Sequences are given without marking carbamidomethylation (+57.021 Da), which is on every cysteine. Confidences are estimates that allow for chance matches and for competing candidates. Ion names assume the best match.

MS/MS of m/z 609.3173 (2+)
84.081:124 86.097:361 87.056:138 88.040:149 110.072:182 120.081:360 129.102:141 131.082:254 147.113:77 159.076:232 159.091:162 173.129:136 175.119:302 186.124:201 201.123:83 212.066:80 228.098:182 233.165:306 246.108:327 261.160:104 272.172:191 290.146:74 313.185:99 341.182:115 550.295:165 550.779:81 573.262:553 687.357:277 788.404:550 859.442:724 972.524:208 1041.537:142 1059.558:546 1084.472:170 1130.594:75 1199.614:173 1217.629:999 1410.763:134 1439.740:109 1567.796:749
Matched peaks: 1217.629 = precursor; 859.442 = y7; 788.404 = y6; 1059.558 = y9; 86.097 = Imm-L/I; 120.081 = Imm-F; 246.108 = b3; 175.119 = y1; 687.357 = y5; 131.082 = a2; 159.076 = b2; 972.524 = y8; 110.072 = Imm-H; 228.098 = b3-H2O; 550.295 = y4; 173.129 = SI-CO internal; 341.182 = b4-H2O; 201.123 = SI internal; 1130.594 = y10
Putative IDs:
1. SASIATHEFVR (99%)
Modified residues: none; Calculated monoisotopic mass: 1216.6200 Da; Backbone bonds with an ion: 8 of 10; Neutral mass: 1216.620 Da

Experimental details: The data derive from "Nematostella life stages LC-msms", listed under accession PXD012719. Source organism: Nematostella vectensis. Proteolysis: trypsin. Which instrument? Q Exactive. Peaks come from MaxQuant's processed lists, in which most multiply charged fragments are given as 1+.